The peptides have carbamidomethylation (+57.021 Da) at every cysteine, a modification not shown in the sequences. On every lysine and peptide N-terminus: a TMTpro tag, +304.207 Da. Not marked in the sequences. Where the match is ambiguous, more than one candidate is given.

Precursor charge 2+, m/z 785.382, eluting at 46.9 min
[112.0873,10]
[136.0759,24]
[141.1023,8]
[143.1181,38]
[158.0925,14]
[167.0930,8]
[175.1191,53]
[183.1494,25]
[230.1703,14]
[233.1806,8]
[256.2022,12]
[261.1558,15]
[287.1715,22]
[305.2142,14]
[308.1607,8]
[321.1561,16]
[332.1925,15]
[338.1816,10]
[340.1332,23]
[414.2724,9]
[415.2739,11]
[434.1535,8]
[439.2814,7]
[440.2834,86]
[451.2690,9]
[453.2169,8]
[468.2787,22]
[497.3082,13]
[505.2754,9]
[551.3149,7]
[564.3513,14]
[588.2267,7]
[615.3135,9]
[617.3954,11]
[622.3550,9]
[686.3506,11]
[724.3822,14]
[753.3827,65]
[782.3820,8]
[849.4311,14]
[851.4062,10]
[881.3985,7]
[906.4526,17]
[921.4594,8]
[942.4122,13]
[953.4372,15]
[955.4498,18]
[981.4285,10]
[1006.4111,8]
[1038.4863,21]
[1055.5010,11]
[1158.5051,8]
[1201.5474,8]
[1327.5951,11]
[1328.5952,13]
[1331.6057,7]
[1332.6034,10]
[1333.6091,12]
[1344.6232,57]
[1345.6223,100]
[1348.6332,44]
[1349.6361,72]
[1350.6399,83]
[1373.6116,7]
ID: YM[+15.9949]ACCLLYR
Probability: 99%
PTMs: oxidation on M2 | Theoretical neutral mass: 1568.7474 Da | Cleavages seen: 8 of 8
Marked peaks: 112.0873 is immonium R-NH3, 136.0759 is immonium Y, 158.0925 is y1-NH3, 175.1191 is y1, 305.2142 is tag ion, 321.1561 is y2-NH3, 338.1816 is y2, 434.1535 is int CCL, 440.2834 is a1, 451.2690 is y3, 468.2787 is b1, 551.3149 is b2-CH4SO, 564.3513 is y4, 615.3135 is b2, 622.3550 is b3-CH4SO, 686.3506 is b3, 724.3822 is y5, 753.3827 is p-CH4SO^2, 782.3820 is b4-CH4SO, 942.4122 is b5-CH4SO, 955.4498 is y7, 1006.4111 is b5, 1038.4863 is y8-CH4SO, 1055.5010 is b6-CH4SO

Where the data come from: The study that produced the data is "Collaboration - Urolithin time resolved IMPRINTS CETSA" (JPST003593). This one is from Homo sapiens. Recorded for this sample: strain: HEK293; material: cells; fraction: 18. Peptides were generated by digestion with trypsin. The measurements used Q Exactive as the mass spectrometer and HCD for fragmentation.